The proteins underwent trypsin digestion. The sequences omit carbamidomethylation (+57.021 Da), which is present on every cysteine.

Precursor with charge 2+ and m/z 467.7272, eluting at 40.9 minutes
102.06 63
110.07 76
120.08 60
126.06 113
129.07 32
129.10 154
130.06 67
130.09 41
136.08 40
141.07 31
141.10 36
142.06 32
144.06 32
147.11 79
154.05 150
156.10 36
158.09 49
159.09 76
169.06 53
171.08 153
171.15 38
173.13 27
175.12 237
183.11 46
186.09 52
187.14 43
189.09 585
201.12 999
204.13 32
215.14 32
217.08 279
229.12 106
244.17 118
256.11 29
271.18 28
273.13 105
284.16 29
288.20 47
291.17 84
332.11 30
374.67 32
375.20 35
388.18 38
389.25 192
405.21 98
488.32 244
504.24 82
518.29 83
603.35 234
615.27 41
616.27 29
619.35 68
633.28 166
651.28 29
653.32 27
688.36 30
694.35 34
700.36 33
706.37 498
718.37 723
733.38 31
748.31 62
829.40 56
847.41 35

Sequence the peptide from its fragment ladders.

The precursor is at m/z 467.7272, its charge is 2+, and its neutral mass is 933.440 Da.

Stepping through the y ions from the C-terminus, beginning from water plus a proton (19.018):
y1 175.12: +156.10 = R
y2 288.20: +113.08 = L/I
y3 389.25: +101.05 = T
y4 488.32: +99.07 = V
y5 603.35: +115.03 = D
y6 718.37: +115.02 = D
y7 847.41: +129.04 = E
The last y ion falls 87.04 short of MH+, which corresponds to S

b ladder, read from the N-terminal end, beginning with a proton (1.007):
b2 217.08: +216.07 = a gap consistent with D + T, or E + S
b3 332.11: +115.03 = D

The assignment is SEDDVTLR, and calculation gives its mass as 933.440 Da. Telling L from I takes more than these masses.

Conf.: secure
Annotation: [(175.12, "y1"), (288.20, "y2"), (389.25, "y3"), (488.32, "y4"), (603.35, "y5"), (718.37, "y6"), (847.41, "y7"), (217.08, "b2"), (332.11, "b3"), (158.09, "y1-NH3"), (271.18, "y2-NH3"), (700.36, "y6-H2O"), (829.40, "y7-H2O"), (189.09, "a2"), (102.06, "Imm-E")]
Probable second peptide in the scan: DISTLNSGK, 2+, precursor 467.75. Ions: y1 147.11, y2 204.13, b2 229.12, y3 291.17, y4 405.21, y5 518.29, y7 706.37